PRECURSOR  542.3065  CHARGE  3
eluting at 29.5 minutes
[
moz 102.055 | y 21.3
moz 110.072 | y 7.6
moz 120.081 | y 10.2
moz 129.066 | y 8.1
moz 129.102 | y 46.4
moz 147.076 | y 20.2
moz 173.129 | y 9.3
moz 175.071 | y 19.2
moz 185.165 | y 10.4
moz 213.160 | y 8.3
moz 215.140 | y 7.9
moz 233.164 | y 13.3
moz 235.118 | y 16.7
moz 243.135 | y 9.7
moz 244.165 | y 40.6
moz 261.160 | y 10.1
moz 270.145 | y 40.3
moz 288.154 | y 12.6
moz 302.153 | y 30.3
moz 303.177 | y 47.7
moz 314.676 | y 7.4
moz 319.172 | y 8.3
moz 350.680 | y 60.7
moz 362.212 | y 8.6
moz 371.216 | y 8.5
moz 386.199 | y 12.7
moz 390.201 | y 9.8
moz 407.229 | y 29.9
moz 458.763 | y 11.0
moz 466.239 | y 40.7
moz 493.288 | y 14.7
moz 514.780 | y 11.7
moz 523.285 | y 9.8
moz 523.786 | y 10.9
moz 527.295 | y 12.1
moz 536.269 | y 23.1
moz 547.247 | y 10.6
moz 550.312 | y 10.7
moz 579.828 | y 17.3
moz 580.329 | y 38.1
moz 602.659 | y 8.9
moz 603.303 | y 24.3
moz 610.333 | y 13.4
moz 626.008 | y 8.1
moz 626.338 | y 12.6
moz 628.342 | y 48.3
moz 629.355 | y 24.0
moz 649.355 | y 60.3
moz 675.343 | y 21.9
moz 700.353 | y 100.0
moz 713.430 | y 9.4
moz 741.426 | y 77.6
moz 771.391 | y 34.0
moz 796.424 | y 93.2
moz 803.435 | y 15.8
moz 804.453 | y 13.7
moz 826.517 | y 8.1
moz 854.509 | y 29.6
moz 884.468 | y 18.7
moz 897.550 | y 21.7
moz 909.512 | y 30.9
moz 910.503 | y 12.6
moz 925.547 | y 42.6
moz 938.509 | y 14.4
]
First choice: RGALETLLAPHFSGR 90%
Cleavages seen: 8 of 14 | Neutral mass: 1623.898 Da
Identified fragments:
- 102.055: E immonium
- 110.072: H immonium
- 120.081: F immonium
- 129.066: internal-GA
- 215.140: internal-TL
- 235.118: internal-PH
- 243.135: internal-LE
- 302.153: y5++
- 314.676: b6++
- 319.172: y3
- 350.680: y6++
- 362.212: b7-H2O++
- 371.216: b7++
- 386.199: y7++
- 466.239: y4
- 527.295: b5
- 580.329: b11++
- 603.303: y5
- 610.333: b6-H2O
- 628.342: b6
- 700.353: y6
- 713.430: a7
- 741.426: b7
- 771.391: y7
- 826.517: a8
- 854.509: b8
- 884.468: y8
- 897.550: a9
- 925.547: b9
Probable second peptide in the scan: SSLFIEYPK (2+), giving b2 175.071, y2 244.165, b3 288.154, y3 407.229, y4 536.269, y5 649.355, y6 796.424, y7 909.512

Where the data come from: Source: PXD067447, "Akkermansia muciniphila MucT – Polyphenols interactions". The sample was obtained from Akkermansia muciniphila ATCC BAA-835. Experimental condition: strain: MucT (ATCC BAA-835); material: cells; medium: basal medium; treatment: vehicle control; time: 12 h. Protease for the digest: trypsin. The mass spectrometer used was Orbitrap Exploris 480, with HCD as the fragmentation method.